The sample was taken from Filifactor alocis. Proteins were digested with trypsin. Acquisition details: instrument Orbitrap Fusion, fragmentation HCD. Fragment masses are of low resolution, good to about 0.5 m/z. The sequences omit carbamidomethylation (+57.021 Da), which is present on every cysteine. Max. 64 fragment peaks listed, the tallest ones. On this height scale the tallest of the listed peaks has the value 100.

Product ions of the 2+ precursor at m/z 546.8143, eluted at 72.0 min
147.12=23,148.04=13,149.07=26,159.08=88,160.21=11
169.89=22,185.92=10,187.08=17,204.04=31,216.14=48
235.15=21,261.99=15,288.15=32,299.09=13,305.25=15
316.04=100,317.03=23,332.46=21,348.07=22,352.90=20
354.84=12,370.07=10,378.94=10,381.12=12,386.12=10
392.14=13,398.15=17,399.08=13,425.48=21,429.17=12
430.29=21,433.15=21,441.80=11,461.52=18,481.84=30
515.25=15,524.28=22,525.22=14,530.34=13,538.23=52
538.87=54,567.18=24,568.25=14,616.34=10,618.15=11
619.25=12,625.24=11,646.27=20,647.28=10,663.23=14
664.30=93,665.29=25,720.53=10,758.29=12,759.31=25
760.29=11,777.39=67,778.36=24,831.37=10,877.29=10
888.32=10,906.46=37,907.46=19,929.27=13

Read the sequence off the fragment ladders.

The precursor's neutral mass is 1091.614 Da, given m/z 546.8143 and charge 2+.

From the C-terminus, the y series, with water plus one proton (19.018) as its origin:
y1 147.12: +128.10 = K/Q
y2 204.04: +56.92 = G
y4 430.29: +226.25 = a mass that would fit E + P, or L/I + L/I
y5 567.18: +136.89 = H
y6 664.30: +97.12 = P
y7 777.39: +113.09 = L/I
y8 906.46: +129.07 = E
Intact peptide (MH+) less the final y ion: 186.16 = W

From the N-terminus, the b series, with one proton (1.007) as its origin:
b2 316.04: +315.03 = a mass that would fit E + W
b3 429.17: +113.13 = L/I
b5 663.23: +234.06 = a mass that would fit A + Y, or F + S, or H + P, or M(+15.99) + S

That gives WELPH(226.25 Da)G(K/Q); these steps do not settle the rest. Each L may be isoleucine.

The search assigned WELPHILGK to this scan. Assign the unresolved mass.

IL weighs 226.168, for the gap of 226.25.
Its calculated mass is 1091.613 Da, and the precursor gives 1091.614.

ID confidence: 99%
Identified fragments: y1 147.12, y2 204.04, y4^2 216.14, a2 288.15, y3-H2O 299.09, b2 316.04, b3 429.17, y4 430.29, y5 567.18, b5 663.23, y6 664.30, y6 13C 665.29, b6-H2O 758.29, y7 777.39, y7 13C 778.36, y8 906.46, y8 13C 907.46